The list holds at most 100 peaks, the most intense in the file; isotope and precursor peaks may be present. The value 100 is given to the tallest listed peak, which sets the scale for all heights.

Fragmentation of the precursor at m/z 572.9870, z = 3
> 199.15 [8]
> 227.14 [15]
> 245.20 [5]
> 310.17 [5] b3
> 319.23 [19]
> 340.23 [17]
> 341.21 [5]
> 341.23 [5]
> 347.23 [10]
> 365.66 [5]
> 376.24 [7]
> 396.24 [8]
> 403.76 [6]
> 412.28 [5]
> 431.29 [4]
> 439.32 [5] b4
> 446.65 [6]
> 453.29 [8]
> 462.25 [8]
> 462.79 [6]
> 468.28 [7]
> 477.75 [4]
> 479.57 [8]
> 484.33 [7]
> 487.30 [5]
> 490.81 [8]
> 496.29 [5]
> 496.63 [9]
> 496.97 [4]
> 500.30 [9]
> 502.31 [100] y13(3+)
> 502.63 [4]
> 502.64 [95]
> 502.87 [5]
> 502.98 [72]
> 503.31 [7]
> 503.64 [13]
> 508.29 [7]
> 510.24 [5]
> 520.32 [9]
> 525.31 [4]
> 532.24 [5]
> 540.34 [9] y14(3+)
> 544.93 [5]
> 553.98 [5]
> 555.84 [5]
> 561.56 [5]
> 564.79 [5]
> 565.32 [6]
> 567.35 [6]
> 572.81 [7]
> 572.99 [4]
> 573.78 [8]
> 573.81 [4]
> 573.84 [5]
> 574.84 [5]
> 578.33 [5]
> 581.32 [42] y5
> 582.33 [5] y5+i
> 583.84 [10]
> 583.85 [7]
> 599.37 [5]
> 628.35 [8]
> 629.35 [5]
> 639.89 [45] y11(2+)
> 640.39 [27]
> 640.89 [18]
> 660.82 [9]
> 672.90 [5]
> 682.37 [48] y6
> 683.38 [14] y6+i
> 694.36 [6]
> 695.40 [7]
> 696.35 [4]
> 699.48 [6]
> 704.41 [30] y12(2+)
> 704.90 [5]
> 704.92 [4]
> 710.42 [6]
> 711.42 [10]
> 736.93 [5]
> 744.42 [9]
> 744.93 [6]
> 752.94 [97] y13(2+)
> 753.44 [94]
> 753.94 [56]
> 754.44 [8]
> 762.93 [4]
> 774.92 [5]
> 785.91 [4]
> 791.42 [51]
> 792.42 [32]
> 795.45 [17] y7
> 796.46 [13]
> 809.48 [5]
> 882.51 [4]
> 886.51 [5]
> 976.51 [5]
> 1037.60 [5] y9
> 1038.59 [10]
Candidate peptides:
1. VLPELQGK[Carbamidomethyl]LTGMAFR [80%]
Precursor neutral mass: 1715.939 Da

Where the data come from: The origin of the sample is Saccharomyces cerevisiae. Experimental condition: strain: BY4741; material: isolated vacuoles; genotype: vps35 deletion; time: stationary phase. Proteolysis was carried out with trypsin. Fragment tolerance: 0.5 m/z.